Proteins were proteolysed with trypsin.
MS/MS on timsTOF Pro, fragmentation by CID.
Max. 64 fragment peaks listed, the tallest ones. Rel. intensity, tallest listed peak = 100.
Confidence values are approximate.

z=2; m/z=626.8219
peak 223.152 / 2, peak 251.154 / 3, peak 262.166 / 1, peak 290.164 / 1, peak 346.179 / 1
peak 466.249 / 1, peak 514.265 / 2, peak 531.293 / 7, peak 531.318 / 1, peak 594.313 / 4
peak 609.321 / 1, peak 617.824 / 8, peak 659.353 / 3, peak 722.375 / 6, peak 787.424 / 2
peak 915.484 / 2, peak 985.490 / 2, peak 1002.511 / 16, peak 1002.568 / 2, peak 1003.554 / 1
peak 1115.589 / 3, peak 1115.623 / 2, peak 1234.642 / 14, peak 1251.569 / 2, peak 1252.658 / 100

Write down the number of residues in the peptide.
11 residues in total.

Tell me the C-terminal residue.
R, that is, arginine.

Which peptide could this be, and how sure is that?
HLSQQQPATSR, probability 0.99

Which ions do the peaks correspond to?
y(5) = 531.293, y(6) = 659.353, y(7) = 787.424, y(8) = 915.484, y(9) = 1002.511, y(10) = 1115.589, b(2) = 251.154, b(4) = 466.249, b(5) = 594.313, b(6) = 722.375, y(3)-NH3 = 346.179, y(5)-NH3 = 514.265, y(9)-NH3 = 985.490, a(2) = 223.152, precursor-H2O^2+ = 617.824, precursor = 1252.658

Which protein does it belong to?
AT4g38690/F20M13_250 (F20M13.250, Q9SZP6), residues 232 to 242.

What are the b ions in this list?
b2, b4, b5 and b6.

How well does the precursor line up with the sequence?
A theoretical m/z of 626.8233 puts the error at -2.2 ppm.

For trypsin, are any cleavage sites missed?
No site was missed.